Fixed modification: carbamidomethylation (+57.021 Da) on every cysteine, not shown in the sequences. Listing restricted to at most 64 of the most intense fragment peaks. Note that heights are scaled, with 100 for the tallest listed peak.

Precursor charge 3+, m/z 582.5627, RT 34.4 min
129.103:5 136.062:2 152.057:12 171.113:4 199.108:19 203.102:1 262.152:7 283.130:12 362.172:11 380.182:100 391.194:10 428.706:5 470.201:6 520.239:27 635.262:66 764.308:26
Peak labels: y(2) +SR = 262.152, y(3) +E = 391.194, y(4) +E = 520.239, y(5) +D = 635.262, y(6) +E = 764.308
Best hit: VKLDDDS[+79.9663]EEDEESR [high, 90%]
Theoretical neutral mass: 1744.6676 Da | Backbone bonds with an ion: 5 of 13 | Taxon: Mus musculus | Precursor neutral mass: 1744.666 Da

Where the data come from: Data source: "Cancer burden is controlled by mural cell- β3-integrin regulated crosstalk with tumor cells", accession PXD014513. The sample derives from Mus musculus. Conditions of this sample: extract: TiO2 phosphopeptide enrichment. For digestion, trypsin was used. The instrument used was Q Exactive Plus.